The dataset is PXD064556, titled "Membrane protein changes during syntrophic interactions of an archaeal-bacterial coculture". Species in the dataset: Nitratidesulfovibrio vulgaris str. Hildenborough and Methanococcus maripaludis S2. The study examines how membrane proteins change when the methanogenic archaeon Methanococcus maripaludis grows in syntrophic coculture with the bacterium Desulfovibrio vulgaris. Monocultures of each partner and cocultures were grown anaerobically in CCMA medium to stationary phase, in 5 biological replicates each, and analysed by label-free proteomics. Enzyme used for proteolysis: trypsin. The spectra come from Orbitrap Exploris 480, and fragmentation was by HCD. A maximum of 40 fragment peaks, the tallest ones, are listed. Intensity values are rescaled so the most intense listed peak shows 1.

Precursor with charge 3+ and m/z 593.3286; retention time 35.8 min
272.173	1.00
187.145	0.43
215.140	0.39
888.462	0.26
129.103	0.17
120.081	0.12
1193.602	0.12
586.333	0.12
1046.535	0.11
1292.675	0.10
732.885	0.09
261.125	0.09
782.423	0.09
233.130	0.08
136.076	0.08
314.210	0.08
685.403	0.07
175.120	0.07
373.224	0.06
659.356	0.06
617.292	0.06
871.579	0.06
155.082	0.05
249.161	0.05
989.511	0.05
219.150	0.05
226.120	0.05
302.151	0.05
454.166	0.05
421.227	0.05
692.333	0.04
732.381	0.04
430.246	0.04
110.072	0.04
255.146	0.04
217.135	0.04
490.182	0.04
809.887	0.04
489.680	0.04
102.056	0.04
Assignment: TLVFGPFKPVGFTDPR, probability 90%
Chemical formula: C86H128N20O21
Theoretical neutral mass: 1776.9563 Da
Precursor error: +4.3 ppm
Explained intensity: 65%
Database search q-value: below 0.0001
Protein match: Methylenetetrahydrofolate--tRNA-(uracil-5-)-methyltransferase TrmFO (trmFO, Q729K0)
Residues: 251-266
Measured neutral mass: 1776.964 Da
Stretches of unproven order: T1-L2, G5-K8, P9-V10, G11-D14
Matched peaks:
175.12,y1
272.17,y2
692.33,y6
888.46,y8
659.36,y12++
732.89,y13++
782.42,y14++
215.14,b2
314.21,b3
255.15,y2-NH3
187.15,a2
155.08,GP internal
302.15,FGP internal
373.22,PFK internal
430.25,GPFK internal
617.29,PVGFTD internal
120.08,imm. F